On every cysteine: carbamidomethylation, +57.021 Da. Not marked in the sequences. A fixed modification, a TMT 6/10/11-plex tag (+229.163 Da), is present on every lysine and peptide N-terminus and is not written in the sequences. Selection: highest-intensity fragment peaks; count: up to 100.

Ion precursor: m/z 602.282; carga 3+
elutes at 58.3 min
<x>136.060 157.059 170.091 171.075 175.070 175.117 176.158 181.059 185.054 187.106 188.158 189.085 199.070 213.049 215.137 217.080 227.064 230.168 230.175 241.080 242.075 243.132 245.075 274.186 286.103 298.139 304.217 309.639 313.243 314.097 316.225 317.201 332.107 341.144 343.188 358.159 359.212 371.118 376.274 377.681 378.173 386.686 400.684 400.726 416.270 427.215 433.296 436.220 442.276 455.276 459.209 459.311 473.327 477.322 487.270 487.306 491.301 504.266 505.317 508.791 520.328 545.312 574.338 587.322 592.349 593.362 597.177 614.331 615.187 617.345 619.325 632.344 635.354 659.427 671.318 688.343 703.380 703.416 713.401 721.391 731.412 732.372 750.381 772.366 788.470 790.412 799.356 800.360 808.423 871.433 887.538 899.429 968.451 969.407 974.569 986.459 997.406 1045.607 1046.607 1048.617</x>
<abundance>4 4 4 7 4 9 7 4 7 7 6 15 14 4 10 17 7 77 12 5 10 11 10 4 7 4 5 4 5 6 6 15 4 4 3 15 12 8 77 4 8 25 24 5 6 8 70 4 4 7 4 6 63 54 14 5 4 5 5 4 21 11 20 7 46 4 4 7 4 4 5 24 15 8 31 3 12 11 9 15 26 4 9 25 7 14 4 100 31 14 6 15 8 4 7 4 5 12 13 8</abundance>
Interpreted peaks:
  376.274 y(1) +K
  477.322 y(2) +T
  592.349 y(3) +D
  721.391 y(4) +E
  808.423 y(5) +S
  359.212 b(1) +E
  487.270 b(2) +Q
  997.406 b(6)
  459.311 y(2)-H2O
  574.338 y(3)-H2O
  703.380 y(4)-H2O
  790.412 y(5)-H2O
  671.318 b(4)-H3PO4
  800.360 b(5)-H3PO4
  899.429 b(6)-H3PO4
  986.459 b(7)-H3PO4
  969.407 a(6)
  314.097 int(SED-H2O)
  332.107 int(SED)
  230.168 tag ion
Best match: EQDS(+79.97)EVSEDTK (confident)
Modifications: phosphorylation on S4; Calculated monoisotopic mass: 1803.8181 Da; Intensity explained: 41%; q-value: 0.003; Protein's organism: Homo sapiens
Probable second peptide in the scan: SVESVPK [z=2] - b(2) 416.270, y(2) 473.327, b(3) 545.312, b(4) 632.344, y(4) 659.427, b(5) 731.412, y(5) 788.470, y(6) 887.538

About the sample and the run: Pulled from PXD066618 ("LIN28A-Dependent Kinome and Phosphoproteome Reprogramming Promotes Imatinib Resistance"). The sample was taken from Homo sapiens. Peptides were produced with trypsin as the protease. MS instrument: Q Exactive Plus | fragmentation: HCD.